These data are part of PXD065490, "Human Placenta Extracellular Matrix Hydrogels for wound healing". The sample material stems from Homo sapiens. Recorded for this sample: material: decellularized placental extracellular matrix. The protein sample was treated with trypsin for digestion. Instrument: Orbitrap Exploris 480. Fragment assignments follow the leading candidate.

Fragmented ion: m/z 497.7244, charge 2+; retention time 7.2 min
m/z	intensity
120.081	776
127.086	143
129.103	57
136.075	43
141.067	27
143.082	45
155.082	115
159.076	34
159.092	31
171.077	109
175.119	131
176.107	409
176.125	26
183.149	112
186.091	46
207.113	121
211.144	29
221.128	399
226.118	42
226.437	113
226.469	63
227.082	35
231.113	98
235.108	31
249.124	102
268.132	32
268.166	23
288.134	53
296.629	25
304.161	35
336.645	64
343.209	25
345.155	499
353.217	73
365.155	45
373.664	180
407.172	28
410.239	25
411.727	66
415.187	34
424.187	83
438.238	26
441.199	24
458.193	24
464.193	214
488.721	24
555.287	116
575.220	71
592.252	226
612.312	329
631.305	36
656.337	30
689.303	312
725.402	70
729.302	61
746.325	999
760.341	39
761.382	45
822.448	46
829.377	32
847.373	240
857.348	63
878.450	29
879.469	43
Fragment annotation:
y1 +R 175.119
y2 +E 304.161
y3 +C[Carbamidomethyl] 464.193
y4 +Q 592.252
y4²⁺ 296.629
y5 +P 689.303
y5²⁺ 345.155
y6 +G 746.325
y6²⁺ 373.664
y7 +T 847.373
y7²⁺ 424.187
b2 +FT 249.124
y4-NH3 575.220
y5-NH3²⁺ 336.645
y6-NH3 729.302
y6-NH3²⁺ 365.155
y7-H2O²⁺ 415.187
b2-H2O 231.113
b3-H2O 288.134
a2 221.128
precursor-H2O²⁺ 488.721
internal-GP-CO 127.086
internal-TG-H2O 141.067
internal-GP 155.082
internal-TG 159.076
internal-PQ 226.118
Imm-F 120.081
Proposed peptide: FTGPQC[Carbamidomethyl]ER [99%]
Formula: C41H63N13O14S
Theoretical neutral mass: 993.4338 Da
Precursor error: +0.4 ppm
Intensity explained: 67%
Bonds covered: 7 of 7
Cleavage: one end was not made by the enzyme